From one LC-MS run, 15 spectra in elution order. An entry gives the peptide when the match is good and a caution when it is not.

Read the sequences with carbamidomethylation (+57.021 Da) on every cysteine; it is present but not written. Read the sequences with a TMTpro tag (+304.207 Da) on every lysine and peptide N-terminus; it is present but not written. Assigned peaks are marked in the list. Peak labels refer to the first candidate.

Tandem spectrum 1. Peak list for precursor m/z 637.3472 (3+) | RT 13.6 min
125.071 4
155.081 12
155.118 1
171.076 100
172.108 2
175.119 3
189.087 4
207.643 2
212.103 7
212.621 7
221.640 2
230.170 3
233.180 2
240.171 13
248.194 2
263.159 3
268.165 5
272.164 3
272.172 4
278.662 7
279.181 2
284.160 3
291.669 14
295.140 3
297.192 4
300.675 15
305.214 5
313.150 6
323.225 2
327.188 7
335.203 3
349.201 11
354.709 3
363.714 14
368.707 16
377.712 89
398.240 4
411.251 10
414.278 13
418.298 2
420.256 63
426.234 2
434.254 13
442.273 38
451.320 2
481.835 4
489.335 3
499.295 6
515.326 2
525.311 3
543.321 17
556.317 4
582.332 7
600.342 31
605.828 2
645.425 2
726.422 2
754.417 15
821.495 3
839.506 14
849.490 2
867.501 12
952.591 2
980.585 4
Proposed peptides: no confident match

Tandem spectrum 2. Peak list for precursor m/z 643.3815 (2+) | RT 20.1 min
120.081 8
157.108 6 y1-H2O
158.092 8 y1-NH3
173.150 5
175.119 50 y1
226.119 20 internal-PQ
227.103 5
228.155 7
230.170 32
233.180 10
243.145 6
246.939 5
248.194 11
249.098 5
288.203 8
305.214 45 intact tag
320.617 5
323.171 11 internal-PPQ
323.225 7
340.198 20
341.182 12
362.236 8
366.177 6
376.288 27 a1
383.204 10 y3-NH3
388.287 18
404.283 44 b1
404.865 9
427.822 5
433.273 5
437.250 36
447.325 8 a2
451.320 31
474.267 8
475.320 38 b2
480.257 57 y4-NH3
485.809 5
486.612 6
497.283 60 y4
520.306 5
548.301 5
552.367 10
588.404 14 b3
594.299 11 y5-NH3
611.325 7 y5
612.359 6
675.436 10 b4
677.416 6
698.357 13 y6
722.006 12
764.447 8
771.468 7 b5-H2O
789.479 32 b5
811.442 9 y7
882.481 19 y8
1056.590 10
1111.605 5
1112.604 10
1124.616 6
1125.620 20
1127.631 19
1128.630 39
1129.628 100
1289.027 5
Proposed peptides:
1) VAISNPPQR - 99%
Modified residues: only the fixed ones; Precursor mass error: +0.8 ppm; Bond coverage: 6 of 8; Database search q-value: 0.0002

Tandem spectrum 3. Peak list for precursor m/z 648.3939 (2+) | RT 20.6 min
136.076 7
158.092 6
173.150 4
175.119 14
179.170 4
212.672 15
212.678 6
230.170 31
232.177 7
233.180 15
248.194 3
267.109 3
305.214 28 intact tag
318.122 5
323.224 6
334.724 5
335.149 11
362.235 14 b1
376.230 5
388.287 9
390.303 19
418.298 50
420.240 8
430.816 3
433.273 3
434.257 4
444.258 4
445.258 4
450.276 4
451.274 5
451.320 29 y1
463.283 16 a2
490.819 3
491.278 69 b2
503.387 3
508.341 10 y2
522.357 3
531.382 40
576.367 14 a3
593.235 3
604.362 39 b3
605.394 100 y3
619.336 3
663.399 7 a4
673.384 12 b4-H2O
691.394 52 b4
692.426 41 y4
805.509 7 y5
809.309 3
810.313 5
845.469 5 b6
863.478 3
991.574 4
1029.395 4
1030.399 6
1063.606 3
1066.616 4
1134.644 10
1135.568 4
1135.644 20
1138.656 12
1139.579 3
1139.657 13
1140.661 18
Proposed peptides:
1) GEISPGK - 90%
Modified residues: only the fixed ones; Precursor mass error: -0.7 ppm; Bond coverage: 6 of 6; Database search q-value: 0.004

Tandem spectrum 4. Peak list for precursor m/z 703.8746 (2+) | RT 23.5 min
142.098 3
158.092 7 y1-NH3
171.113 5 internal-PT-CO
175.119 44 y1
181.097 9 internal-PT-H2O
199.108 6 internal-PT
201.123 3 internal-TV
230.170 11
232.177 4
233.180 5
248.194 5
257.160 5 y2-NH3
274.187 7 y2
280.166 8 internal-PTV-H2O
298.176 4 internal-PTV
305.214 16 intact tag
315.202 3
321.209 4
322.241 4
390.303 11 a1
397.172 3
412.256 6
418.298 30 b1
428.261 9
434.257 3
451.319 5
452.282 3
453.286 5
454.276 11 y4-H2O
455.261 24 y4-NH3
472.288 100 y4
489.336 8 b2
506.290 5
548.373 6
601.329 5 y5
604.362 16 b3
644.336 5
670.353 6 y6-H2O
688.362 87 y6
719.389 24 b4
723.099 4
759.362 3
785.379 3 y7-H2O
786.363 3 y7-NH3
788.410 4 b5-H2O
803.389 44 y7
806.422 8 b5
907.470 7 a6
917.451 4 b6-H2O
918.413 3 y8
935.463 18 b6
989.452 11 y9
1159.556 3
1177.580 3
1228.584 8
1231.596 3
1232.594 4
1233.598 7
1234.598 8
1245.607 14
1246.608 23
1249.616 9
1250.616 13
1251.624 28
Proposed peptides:
1) LADDSEPTVR - 99%
Modified residues: only the fixed ones; Precursor mass error: -1.9 ppm; Bond coverage: 8 of 9; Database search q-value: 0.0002

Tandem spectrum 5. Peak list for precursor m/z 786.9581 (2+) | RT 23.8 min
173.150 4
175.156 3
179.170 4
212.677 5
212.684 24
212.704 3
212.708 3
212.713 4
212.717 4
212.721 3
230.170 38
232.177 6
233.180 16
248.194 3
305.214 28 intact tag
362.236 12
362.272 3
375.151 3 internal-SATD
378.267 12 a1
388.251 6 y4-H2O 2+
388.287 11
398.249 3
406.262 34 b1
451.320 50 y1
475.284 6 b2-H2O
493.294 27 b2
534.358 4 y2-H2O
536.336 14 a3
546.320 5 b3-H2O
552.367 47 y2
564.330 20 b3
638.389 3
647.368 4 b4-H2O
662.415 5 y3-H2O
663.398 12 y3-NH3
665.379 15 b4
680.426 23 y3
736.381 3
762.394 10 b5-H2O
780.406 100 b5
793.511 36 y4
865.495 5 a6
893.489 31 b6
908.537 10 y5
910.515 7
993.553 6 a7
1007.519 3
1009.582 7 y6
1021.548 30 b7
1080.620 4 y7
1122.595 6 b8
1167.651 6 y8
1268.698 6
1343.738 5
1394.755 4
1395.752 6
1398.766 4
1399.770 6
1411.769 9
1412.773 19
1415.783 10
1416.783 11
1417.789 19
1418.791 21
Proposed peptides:
1) TSATDLQTK - 99%
Modified residues: only the fixed ones; Precursor mass error: +0.0 ppm; Bond coverage: 8 of 8; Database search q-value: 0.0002

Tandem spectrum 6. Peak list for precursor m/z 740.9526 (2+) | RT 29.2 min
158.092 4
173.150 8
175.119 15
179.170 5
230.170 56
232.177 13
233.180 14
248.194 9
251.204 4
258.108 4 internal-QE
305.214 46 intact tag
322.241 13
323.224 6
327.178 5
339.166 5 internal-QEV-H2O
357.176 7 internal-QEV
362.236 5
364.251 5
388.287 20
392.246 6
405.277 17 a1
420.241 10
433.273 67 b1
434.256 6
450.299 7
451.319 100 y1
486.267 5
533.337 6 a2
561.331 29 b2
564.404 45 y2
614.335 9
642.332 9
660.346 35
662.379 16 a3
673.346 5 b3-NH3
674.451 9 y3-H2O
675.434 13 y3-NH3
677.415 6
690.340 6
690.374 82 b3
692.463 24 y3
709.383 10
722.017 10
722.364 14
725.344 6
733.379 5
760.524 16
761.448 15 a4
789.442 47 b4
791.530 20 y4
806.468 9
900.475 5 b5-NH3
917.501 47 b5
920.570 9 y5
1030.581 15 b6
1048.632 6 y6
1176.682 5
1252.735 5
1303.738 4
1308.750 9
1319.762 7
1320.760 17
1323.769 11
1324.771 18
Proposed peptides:
1) QQEVQLK - 90%
Modified residues: only the fixed ones; Precursor mass error: +0.0 ppm; Bond coverage: 6 of 6; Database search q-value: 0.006

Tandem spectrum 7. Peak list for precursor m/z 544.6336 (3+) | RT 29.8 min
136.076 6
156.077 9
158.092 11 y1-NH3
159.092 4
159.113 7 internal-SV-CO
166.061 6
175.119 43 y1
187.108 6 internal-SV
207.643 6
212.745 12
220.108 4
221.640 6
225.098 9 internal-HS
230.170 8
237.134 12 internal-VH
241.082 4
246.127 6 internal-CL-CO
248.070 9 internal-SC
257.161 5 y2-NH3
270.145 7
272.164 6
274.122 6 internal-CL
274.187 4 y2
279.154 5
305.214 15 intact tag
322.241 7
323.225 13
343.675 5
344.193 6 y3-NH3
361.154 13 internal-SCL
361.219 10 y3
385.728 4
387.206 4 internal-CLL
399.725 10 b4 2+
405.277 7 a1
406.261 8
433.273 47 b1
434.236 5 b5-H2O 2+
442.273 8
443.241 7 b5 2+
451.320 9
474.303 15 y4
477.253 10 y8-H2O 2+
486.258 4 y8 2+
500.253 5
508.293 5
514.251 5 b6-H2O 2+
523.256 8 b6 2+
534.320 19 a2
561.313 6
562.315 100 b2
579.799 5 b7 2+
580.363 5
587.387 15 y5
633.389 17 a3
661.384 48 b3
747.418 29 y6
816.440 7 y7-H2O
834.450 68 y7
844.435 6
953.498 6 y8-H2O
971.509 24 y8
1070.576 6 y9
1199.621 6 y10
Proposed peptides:
1) QEVHSCLLSVR - 99%
Modified residues: only the fixed ones; Precursor mass error: +0.2 ppm; Bond coverage: 10 of 10; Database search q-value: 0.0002

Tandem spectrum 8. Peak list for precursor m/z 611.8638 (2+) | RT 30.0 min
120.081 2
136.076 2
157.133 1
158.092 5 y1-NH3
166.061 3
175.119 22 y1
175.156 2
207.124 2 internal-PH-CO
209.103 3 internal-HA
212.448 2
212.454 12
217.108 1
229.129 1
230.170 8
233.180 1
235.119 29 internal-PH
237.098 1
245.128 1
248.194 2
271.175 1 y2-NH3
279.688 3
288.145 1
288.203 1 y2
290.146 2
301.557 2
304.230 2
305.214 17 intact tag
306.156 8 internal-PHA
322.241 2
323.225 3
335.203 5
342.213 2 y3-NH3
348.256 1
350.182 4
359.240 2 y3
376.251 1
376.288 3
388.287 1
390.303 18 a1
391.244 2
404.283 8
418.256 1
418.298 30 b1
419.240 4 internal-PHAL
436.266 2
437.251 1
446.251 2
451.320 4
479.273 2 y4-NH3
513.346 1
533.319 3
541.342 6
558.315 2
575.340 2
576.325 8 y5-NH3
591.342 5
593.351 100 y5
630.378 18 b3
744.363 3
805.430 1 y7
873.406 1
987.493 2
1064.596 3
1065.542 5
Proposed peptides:
1) IPDPHALR - 75%

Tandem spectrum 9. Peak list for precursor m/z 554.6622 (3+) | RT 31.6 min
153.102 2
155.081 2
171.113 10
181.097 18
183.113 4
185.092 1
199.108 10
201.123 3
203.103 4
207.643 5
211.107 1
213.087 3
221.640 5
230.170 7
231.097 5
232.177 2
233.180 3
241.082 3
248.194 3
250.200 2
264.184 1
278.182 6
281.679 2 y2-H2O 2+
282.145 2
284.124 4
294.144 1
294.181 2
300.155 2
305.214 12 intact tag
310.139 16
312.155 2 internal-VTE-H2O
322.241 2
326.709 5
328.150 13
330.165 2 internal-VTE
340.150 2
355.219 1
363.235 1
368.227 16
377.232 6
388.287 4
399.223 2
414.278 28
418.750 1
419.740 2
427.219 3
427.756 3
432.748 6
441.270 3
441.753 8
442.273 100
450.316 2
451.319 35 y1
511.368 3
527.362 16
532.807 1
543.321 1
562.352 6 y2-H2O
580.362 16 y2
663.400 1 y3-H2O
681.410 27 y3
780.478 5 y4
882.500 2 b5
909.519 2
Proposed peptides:
1) MLVSFVTEK - 50%

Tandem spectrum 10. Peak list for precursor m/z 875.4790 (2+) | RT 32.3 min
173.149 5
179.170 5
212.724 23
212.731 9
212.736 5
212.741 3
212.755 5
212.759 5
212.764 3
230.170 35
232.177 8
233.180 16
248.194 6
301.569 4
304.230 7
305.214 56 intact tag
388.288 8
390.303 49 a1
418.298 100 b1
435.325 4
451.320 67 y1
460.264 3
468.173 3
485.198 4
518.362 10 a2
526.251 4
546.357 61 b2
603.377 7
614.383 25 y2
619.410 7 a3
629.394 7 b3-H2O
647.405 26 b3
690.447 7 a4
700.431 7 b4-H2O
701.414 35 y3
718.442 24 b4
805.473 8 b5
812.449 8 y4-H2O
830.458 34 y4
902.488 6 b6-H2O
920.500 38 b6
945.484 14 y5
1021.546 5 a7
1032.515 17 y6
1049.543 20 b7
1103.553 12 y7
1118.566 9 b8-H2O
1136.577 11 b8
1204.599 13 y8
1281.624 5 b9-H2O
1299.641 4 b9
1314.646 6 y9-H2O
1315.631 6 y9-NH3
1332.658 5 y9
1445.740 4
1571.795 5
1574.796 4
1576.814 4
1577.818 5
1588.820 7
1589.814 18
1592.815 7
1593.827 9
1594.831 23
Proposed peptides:
1) LQTASDESYK - 99%
Modified residues: only the fixed ones; Precursor mass error: -0.4 ppm; Bond coverage: 9 of 9; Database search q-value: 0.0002

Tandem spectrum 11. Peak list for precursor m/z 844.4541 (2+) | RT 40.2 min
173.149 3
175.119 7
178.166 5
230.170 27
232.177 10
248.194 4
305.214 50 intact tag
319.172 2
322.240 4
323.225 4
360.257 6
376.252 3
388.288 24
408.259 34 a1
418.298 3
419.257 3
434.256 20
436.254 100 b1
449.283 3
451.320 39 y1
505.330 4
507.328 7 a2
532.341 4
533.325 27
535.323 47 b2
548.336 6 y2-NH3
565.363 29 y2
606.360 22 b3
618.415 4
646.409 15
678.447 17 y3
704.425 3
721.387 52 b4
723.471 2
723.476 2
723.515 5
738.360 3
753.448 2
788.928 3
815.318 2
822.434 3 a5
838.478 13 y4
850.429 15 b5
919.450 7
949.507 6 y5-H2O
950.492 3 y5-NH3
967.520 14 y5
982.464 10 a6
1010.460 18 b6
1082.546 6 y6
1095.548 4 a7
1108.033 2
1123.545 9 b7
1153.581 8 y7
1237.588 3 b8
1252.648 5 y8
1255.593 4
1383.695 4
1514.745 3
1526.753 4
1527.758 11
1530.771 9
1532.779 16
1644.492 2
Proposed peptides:
1) MVADECLNK - 99%
Modified residues: only the fixed ones; Precursor mass error: +0.4 ppm; Bond coverage: 8 of 8; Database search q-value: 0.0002

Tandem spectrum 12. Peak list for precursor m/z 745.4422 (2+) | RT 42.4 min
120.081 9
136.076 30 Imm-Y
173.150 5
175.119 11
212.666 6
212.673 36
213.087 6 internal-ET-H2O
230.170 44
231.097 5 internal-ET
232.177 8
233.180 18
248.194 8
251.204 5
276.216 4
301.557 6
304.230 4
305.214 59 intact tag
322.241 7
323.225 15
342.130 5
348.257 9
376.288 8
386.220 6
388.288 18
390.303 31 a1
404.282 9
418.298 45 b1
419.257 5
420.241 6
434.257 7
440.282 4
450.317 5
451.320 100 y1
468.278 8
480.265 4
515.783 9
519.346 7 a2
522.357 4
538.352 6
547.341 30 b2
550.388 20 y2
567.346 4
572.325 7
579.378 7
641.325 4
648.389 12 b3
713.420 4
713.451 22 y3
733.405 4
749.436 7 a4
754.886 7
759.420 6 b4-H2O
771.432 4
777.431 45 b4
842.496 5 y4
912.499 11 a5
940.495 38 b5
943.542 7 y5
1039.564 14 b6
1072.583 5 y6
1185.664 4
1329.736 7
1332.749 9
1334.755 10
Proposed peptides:
1) LETEYVK - 90%
Modified residues: only the fixed ones; Precursor mass error: +0.9 ppm; Bond coverage: 6 of 6; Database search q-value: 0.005

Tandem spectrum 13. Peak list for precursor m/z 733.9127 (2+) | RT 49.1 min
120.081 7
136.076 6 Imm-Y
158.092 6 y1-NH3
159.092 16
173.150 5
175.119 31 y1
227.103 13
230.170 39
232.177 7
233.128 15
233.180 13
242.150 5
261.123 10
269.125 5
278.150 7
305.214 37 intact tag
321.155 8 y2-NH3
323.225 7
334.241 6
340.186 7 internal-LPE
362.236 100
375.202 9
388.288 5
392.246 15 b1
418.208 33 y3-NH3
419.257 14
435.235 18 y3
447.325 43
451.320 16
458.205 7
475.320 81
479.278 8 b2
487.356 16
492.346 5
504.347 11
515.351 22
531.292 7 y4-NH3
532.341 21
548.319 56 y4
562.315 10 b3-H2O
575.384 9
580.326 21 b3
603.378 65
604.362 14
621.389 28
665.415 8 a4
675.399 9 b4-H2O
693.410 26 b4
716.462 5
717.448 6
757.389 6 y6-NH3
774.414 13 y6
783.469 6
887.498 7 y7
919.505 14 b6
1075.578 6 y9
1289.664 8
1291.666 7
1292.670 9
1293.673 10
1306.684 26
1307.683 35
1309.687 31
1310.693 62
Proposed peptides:
1) SSTLPELPYR - 99%
Modified residues: only the fixed ones; Precursor mass error: +0.5 ppm; Bond coverage: 7 of 9; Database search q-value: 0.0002

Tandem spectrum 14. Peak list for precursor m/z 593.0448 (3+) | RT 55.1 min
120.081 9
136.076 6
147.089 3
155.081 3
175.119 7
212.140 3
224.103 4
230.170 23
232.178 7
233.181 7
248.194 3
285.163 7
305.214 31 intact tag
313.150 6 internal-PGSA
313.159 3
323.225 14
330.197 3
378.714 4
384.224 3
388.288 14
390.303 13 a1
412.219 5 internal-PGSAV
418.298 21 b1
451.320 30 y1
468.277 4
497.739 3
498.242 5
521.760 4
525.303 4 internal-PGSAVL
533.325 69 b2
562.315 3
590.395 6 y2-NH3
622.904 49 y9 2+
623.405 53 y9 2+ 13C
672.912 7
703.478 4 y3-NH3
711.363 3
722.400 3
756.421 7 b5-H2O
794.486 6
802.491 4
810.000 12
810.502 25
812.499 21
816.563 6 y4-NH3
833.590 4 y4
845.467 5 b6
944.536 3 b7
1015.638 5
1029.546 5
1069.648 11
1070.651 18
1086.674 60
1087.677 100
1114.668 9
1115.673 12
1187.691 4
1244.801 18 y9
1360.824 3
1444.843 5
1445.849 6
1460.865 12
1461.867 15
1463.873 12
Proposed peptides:
1) LDPGSAVLLRK - 99%
Modified residues: only the fixed ones; Precursor mass error: +0.4 ppm; Bond coverage: 5 of 10; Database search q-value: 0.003

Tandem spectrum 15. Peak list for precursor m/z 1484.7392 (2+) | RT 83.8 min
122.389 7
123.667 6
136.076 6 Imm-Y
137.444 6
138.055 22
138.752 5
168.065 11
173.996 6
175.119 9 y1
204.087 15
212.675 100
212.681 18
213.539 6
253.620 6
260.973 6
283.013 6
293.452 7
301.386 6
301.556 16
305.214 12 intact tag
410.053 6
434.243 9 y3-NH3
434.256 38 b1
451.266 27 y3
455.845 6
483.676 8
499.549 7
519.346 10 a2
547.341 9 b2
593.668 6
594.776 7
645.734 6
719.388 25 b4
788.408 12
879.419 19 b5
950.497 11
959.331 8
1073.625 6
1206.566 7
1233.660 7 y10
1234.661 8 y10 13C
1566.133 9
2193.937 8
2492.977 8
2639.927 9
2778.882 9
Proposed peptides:
1) EIGDCVPGAGATSTDLCLPALDYLR - 90%
Modified residues: only the fixed ones; Precursor mass error: -0.1 ppm; Bond coverage: 7 of 24; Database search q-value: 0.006

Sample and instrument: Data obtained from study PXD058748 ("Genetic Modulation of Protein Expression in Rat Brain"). Sample: Rattus norvegicus. Sample conditions: material: whole brain. Protease for the digest: trypsin. Instrument and fragmentation method: Orbitrap Fusion, HCD.